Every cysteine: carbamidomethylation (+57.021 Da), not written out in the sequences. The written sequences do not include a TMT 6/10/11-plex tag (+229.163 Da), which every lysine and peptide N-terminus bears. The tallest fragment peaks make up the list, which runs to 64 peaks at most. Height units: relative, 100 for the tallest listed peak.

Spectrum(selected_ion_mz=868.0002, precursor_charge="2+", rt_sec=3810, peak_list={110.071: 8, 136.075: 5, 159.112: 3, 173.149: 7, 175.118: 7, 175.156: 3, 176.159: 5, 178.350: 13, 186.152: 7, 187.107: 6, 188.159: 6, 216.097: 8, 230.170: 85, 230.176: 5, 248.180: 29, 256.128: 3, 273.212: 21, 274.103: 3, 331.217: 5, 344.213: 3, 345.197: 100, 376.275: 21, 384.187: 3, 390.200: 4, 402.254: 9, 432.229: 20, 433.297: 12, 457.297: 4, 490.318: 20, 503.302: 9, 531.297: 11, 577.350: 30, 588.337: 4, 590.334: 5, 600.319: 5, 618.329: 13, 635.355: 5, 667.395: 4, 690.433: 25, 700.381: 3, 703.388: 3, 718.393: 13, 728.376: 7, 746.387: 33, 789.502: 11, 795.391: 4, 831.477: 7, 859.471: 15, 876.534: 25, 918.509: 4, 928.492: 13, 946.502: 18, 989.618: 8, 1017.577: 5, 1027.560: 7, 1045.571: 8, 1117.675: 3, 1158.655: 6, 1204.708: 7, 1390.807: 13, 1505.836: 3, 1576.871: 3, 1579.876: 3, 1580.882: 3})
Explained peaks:
159.112,internal-SV-28
187.107,internal-SV
216.097,internal-SQ
230.170,cleaved tag
345.197,b1
376.275,y1
432.229,b2
433.297,y2
490.318,y3
503.302,a3
531.297,b3
577.350,y4
590.334,a4
600.319,b4-18
618.329,b4
690.433,y5
718.393,a5
728.376,b5-18
746.387,b5
789.502,y6
831.477,a6
859.471,b6
876.534,y7
918.509,a7
928.492,b7-18
946.502,b7
989.618,y8
1017.577,a8
1027.560,b8-18
1045.571,b8
1117.675,y9
1158.655,b9
1204.708,y10
1390.807,y12
Peptide matches: {"N(deam)SVSQISVLSGGK": "99%"}
Mods: deamidation on N1
Elemental formula: C69[13C]8H133N17[15N]2O25
Mass error: -4.1 ppm
Cleavages seen: 12 of 12
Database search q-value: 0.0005

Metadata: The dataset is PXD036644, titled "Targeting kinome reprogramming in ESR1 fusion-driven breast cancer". Species listed for the study: Homo sapiens and Mus musculus. Sample details: material: patient-derived xenograft tumor; clinical group: ER-positive breast cancer; fraction: 05. Peptides were generated by digestion with trypsin. Mass spectrometer: LTQ Orbitrap. Fragmentation method: HCD.